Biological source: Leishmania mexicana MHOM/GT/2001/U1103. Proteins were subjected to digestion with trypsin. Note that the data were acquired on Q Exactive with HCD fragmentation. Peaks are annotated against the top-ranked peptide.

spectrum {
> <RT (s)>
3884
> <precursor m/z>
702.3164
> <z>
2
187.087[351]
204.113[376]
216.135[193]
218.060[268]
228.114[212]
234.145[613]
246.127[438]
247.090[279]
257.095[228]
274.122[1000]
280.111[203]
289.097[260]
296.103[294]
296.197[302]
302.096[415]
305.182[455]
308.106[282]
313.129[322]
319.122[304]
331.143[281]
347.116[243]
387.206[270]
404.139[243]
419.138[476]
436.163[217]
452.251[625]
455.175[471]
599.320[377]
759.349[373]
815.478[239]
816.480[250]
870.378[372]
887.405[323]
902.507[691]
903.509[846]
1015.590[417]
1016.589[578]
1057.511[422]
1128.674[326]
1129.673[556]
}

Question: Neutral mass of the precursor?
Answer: Evaluating 2 × (m/z − 1.00728) gives 1402.618 Da.

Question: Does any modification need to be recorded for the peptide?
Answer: Yes. Reportable: carbamidomethylation on C2 and carbamidomethylation on C6.

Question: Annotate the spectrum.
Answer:
234.145	y(2) +SK
305.182	y(3) +A
452.251	y(4) +F
599.320	y(5) +F
759.349	y(6) +C[Carbamidomethyl]
887.405	y(7) +Q
1057.511	y(9) +GI
347.116	b(2) +WC[Carbamidomethyl]
404.139	b(3) +G
216.135	y(2)-H2O
870.378	y(7)-NH3
319.122	a(2)
331.143	C[Carbamidomethyl]GI internal
436.163	QC[Carbamidomethyl]F internal
455.175	C[Carbamidomethyl]FF internal

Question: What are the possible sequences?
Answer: WC[Carbamidomethyl]GIQC[Carbamidomethyl]FFASK
P(correct): 0.99
Probably mixed in: LC[Carbamidomethyl]LLSLQQLSAR, 2+, precursor 701.40. Ions: b(2) 274.122, b(3) 387.206, y(7) 815.478, y(8) 902.507, y(9) 1015.590, y(10) 1128.674